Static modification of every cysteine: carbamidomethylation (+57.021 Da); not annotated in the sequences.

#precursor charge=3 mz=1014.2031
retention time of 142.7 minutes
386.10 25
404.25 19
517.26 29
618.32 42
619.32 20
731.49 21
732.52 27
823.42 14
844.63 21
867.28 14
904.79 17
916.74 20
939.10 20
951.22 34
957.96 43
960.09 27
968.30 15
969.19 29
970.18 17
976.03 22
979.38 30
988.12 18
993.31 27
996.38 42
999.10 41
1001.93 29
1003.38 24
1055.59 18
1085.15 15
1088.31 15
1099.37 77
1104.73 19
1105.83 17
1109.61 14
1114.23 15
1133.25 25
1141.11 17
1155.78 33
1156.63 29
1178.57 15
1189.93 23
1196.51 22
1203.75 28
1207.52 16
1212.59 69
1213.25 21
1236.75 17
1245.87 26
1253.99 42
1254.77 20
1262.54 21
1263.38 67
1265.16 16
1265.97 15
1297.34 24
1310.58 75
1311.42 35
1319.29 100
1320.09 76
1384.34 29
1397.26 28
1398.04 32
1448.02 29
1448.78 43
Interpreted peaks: y3-H2O = 386.10, y3 = 404.25, y4 = 517.26, y5 = 618.32, y5 iso1 = 619.32, y6 = 731.49, y7 = 844.63, b16 2+ = 904.79, y16 2+ = 951.22, b17-H2O 2+ = 960.09, b17 2+ = 969.19, b9 = 1003.38, b19 2+ = 1099.37, y9 = 1104.73, y9 iso1 = 1105.83, b20 2+ = 1155.78, b21 2+ = 1212.59, y21 2+ = 1253.99, b22 2+ = 1262.54, b23 2+ = 1319.29, y24 2+ = 1397.26, b25 2+ = 1448.02, y12 = 1448.78
Candidate: SCTDAELLLHPELLSQEFLLLTLEQK
Certainty: 0.99
PTMs: only the fixed ones; Elemental formula: C136H222N32O44S; Theoretical neutral mass: 3039.5838 Da; Explained intensity: 42%; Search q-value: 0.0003; Protein: Ashwin (Q5RJT0); Location: 9-34; Species: Rattus norvegicus

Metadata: Sample species: Rattus norvegicus. Proteolysis was carried out with trypsin. Acquired on LTQ Orbitrap Elite with CID. MS2 resolution: low (0.5 m/z tolerance).